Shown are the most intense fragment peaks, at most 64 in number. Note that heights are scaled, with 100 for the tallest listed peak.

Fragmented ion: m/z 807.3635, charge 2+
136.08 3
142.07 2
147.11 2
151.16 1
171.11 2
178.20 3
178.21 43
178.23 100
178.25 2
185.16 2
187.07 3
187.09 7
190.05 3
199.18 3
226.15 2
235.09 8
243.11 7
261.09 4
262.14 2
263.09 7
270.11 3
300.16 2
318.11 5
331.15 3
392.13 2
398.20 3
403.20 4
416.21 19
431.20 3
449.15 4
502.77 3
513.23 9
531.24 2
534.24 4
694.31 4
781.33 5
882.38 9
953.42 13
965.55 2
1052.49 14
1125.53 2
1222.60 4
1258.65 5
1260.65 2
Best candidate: MMEGIVATSYS[Formyl]PGDK
Conf.: very likely, 90%
Mods: formylation on S11; Chemical formula: C68H108N16O25S2; Calculated mass: 1612.7113 Da; Mass error: +0.7 ppm; Bonds covered: 12 of 14; Observed mass: 1612.712 Da; Order not shown by the fragments: P12-G13
Peak assignments:
- 147.11: y1
- 262.14: y2
- 416.21: y4
- 531.24: y5
- 694.31: y6
- 781.33: y7
- 882.38: y8
- 953.42: y9
- 1052.49: y10
- 1222.60: y12
- 263.09: b2
- 392.13: b3
- 449.15: b4
- 398.20: y4-H2O
- 513.23: y5-H2O
- 235.09: a2
- 270.11: internal-S[Formyl]PG
- 318.11: internal-MEG
- 431.20: internal-MEGI
- 136.08: imm(Y)

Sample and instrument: The sample material stems from Arabidopsis thaliana. Co-immunoprecipitation of epitope-tagged ASF1 from young inflorescences; urea digestion with Lys-C and trypsin; C18 desalting; 140 min nano-LC gradient on an in-house ReproSil C18 column; Orbitrap Fusion/Lumos MS/MS. Experimental condition: strain: Col-0; method: IP-MS, 140 min gradient, Orbitrap. Digested with trypsin. The spectra were recorded with HCD fragmentation.